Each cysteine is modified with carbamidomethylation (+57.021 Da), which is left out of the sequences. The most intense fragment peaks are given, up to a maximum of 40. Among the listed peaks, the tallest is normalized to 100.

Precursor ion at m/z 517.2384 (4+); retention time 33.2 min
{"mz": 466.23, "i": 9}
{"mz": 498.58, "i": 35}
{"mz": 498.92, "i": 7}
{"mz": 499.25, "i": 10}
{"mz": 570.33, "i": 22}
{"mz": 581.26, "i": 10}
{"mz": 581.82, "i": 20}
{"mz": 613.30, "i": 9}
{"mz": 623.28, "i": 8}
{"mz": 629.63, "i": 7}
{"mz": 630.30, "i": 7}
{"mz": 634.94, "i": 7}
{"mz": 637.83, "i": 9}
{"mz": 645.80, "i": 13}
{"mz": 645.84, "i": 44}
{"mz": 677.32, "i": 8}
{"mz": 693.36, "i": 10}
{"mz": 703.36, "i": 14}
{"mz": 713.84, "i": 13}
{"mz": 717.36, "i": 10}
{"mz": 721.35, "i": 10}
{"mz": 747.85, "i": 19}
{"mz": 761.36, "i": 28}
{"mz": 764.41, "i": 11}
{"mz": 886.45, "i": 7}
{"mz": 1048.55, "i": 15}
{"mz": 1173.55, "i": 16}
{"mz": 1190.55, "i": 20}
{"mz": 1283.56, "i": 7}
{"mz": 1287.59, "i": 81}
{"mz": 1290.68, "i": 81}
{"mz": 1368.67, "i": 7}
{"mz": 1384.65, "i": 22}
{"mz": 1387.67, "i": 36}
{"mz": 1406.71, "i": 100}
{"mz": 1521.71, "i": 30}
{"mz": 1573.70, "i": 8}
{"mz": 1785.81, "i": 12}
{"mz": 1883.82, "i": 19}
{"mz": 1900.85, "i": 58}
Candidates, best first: {"PTREEIRCMNPHYTDF": 0.99}
Formula: C88H132N26O28S2; Calculated monoisotopic mass: 2064.9146 Da; Intensity explained: 33%; Backbone bonds with an ion: 8 of 15; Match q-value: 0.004; Cleavage: one end was not made by the enzyme; Residues whose order the peaks leave open: P1-T2, R3-E5, I6-M9, Y13-T14
Interpreted peaks:
613.30  b(5)
623.28  y(14)^3+
761.36  b(12)^2+
1173.55  b(9)
1287.59  b(10)
1384.65  b(11)
1521.71  b(12)
1785.81  b(14)
1883.82  b(15)-NH3
1900.85  b(15)

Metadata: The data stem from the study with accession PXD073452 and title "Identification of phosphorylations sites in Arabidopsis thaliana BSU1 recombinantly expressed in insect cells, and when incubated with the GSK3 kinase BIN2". In terms of species, the sample is from Arabidopsis thaliana. The study maps in vitro phosphorylation sites of the Arabidopsis phosphatase BSU1 (Kelch domain, phosphatase domain and full-length protein) expressed in baculovirus-infected insect cells. The proteins were analysed alone (control) or after incubation with the GSK3 kinase BIN2 expressed in E. coli, with ATP and MgCl2. The protein sample was treated with chymotrypsin for digestion.